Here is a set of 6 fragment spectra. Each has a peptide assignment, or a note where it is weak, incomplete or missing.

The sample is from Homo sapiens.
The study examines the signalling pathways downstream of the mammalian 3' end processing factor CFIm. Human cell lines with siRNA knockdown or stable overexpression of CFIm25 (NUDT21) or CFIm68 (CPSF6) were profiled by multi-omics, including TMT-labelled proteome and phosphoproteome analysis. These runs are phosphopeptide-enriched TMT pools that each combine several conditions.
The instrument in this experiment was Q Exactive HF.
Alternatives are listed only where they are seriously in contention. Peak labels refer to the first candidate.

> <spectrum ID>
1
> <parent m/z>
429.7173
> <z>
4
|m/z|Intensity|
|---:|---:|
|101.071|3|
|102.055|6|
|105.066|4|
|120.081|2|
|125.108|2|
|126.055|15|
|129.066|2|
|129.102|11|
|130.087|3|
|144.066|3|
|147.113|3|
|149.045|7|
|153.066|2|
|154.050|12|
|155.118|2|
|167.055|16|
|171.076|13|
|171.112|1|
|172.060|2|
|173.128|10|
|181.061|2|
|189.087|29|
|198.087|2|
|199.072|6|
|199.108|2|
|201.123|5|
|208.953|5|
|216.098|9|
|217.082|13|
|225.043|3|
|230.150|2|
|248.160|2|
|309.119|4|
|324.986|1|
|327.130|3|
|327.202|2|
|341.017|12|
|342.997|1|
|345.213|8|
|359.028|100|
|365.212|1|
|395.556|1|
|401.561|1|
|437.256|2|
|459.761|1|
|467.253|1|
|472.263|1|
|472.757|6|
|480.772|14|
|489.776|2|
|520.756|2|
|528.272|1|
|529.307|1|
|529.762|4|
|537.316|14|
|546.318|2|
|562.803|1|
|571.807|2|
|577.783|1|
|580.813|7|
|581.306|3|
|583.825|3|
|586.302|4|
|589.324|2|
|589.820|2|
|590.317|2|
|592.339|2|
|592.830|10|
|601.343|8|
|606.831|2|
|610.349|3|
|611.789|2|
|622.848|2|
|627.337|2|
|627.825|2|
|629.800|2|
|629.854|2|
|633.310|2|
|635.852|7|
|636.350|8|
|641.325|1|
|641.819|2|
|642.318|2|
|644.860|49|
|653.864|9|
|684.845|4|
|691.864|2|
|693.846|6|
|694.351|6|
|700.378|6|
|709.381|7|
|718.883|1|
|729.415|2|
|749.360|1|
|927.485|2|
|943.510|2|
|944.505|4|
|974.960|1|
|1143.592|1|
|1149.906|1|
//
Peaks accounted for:
147.113  y1
248.160  y2
345.213  y3
529.762  y8(2+)
586.302  y9(2+)
693.846  y11(2+)
201.123  b2
129.102  y1-H2O
130.087  y1-NH3
230.150  y2-H2O
327.202  y3-H2O
437.256  y7-H3PO4(2+)
480.772  y8-H3PO4(2+)
520.756  y8-H2O(2+)
537.316  y9-H3PO4(2+)
601.343  y10-H3PO4(2+)
641.819  y10-NH3(2+)
644.860  y11-H3PO4(2+)
684.845  y11-H2O(2+)
709.381  y12-H3PO4(2+)
749.360  y12-H2O(2+)
173.128  a2
101.071  Q immonium
102.055  E immonium
120.081  F immonium
642.318  y10-NH3(2+) M+1
694.351  y11(2+) M+1
Top hit: LSESQLSFRRS[+79.9663]PTK (95%)
Modifications: phosphorylation on S11
Monoisotopic mass: 1714.8403 Da
Explained intensity: 32%
Bond coverage: 7 of 13
Protein match: RNA-binding protein 14 (RBM14, Q96PK6)

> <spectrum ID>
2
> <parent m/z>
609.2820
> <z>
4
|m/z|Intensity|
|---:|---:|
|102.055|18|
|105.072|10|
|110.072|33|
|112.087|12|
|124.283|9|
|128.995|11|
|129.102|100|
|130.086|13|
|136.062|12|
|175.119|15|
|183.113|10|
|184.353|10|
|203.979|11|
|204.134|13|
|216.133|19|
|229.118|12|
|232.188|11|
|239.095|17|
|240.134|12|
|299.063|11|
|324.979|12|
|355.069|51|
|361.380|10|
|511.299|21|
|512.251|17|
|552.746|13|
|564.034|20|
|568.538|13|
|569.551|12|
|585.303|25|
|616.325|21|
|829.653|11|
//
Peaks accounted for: -
Top hit: unassigned

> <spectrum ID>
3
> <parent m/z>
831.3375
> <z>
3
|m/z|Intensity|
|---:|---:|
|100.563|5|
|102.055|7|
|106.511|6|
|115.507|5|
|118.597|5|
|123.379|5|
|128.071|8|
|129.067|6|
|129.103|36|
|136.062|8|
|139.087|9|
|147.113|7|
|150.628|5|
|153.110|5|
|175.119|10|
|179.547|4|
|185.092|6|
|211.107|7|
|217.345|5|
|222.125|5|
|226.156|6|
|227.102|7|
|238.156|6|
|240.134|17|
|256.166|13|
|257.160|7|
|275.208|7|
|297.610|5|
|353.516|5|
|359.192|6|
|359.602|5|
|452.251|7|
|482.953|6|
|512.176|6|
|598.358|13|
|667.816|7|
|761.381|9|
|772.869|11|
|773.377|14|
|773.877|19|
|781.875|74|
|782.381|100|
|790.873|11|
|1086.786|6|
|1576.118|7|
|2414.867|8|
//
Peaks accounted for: -
Top hit: none found

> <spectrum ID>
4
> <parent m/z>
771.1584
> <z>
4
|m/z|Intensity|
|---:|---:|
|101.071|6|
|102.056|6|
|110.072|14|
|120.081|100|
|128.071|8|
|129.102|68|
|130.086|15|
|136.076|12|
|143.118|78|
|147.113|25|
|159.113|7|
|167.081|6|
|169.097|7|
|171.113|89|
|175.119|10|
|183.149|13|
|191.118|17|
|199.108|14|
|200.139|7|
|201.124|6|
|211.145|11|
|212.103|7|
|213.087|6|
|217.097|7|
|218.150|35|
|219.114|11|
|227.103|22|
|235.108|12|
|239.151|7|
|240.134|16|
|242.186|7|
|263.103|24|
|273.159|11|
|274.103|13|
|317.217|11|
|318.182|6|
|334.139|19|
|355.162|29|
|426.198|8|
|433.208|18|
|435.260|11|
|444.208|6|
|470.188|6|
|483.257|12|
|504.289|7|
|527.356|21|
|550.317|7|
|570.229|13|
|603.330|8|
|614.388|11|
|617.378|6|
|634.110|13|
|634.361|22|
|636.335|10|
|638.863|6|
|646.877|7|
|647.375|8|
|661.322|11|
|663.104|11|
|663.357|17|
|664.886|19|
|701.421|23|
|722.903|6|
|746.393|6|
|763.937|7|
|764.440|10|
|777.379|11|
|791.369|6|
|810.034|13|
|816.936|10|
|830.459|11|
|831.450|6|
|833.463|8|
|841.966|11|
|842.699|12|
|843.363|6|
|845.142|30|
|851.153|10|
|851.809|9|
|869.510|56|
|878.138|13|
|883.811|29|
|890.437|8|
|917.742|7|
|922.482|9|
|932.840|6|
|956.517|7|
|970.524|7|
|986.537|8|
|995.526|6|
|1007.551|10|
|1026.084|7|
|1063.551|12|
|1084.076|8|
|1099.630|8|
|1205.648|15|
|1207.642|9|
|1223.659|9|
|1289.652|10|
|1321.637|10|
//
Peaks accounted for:
147.113  y1
218.150  y2
317.217  y3
159.113  y3(2+)
527.356  y5
614.388  y6
701.421  y7
869.510  y9
435.260  y9(2+)
1321.637  y13
661.322  y13(2+)
1084.076  y21(2+)
883.811  y25(3+)
746.393  y28(4+)
171.113  b2
318.182  b3
433.208  b4
830.459  b15(2+)
129.102  y1-H2O
130.086  y1-NH3
200.139  y2-H2O
201.124  y2-NH3
1223.659  y13-H3PO4
143.118  a2
169.097  int PA
183.149  int PL-CO
191.118  int AF-CO
199.108  int TP
211.145  int PL
213.087  int DP
219.114  int AF
227.103  int PE
235.108  int FD-CO
242.186  int LK
263.103  int FD
334.139  int AFD
355.162  int PEQ
470.188  int DPEQ
483.257  int PEQK
504.289  int PLHGV
617.378  int PLHGVL
101.071  Q immonium
102.056  E immonium
110.072  H immonium
120.081  F immonium
Top hit: VAFDPEQKPLHGVLKTPTSS[+79.9663]PASSPLVAK (40%); or VAFDPEQKPLHGVLKTPTS[+79.9663]SPASSPLVAK (25%); or VAFDPEQKPLHGVLKTPT[+79.9663]SSPASSPLVAK (20%); or VAFDPEQKPLHGVLKT[+79.9663]PTSSPASSPLVAK (10%)
Protein match: Ribosomal RNA processing protein 1 homolog B (RRP1B, Q14684)

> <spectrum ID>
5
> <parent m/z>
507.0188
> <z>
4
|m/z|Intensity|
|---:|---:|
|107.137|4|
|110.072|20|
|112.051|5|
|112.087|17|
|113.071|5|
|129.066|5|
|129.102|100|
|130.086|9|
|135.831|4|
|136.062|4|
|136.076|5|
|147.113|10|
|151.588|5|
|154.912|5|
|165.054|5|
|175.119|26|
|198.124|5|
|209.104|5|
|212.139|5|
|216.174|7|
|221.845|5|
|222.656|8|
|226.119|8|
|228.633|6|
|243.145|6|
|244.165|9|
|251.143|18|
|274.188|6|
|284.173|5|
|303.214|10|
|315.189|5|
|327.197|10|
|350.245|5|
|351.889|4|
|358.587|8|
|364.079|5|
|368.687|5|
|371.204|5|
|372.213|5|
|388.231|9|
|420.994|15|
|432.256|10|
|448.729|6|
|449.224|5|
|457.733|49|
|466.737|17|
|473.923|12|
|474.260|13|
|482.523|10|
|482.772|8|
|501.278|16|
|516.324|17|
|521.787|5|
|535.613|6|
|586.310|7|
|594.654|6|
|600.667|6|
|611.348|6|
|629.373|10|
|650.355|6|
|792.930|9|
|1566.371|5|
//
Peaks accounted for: -
Top hit: no confident match

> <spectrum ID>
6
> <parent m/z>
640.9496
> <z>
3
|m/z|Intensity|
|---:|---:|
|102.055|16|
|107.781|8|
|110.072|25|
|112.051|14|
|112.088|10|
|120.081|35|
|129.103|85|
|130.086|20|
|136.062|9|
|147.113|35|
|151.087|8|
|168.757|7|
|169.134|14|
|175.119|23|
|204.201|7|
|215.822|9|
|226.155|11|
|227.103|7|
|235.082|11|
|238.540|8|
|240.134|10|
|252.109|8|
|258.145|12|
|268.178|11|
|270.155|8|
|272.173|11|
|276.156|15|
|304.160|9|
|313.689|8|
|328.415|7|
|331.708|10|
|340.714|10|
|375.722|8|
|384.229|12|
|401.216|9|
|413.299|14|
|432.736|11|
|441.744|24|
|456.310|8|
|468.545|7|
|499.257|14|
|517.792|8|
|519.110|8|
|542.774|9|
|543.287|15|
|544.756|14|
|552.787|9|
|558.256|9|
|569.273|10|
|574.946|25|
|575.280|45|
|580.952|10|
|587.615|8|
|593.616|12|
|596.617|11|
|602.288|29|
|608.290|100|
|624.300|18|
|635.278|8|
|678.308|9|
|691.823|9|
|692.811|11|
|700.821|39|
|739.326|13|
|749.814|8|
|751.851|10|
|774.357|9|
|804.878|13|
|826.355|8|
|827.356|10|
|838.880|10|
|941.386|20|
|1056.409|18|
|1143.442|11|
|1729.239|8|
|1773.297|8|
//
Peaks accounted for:
147.113  y1
276.156  y2
624.300  y5
739.326  y6
826.355  y7
941.386  y8
1056.409  y9
1143.442  y10
413.299  b3
749.814  b13(2+)
129.103  y1-H2O
130.086  y1-NH3
258.145  y2-H2O
268.178  b2-NH3
340.714  b6-H3PO4(2+)
384.229  b7-H3PO4(2+)
441.744  b8-H3PO4(2+)
499.257  b9-H3PO4(2+)
542.774  b10-H3PO4(2+)
700.821  b13-H3PO4(2+)
774.357  b14-H3PO4(2+)
838.880  b15-H3PO4(2+)
608.290  p-H3PO4(3+)
635.278  p-NH3(3+)
226.155  int KP
102.055  E immonium
112.088  R-NH3 immonium
120.081  F immonium
Top hit: KRKPS[+79.9663]TSDDSDSNFEK (65%); or KRKPST[+79.9663]SDDSDSNFEK (30%)
Protein match: DNA topoisomerase 2-alpha (TOP2A, P11388)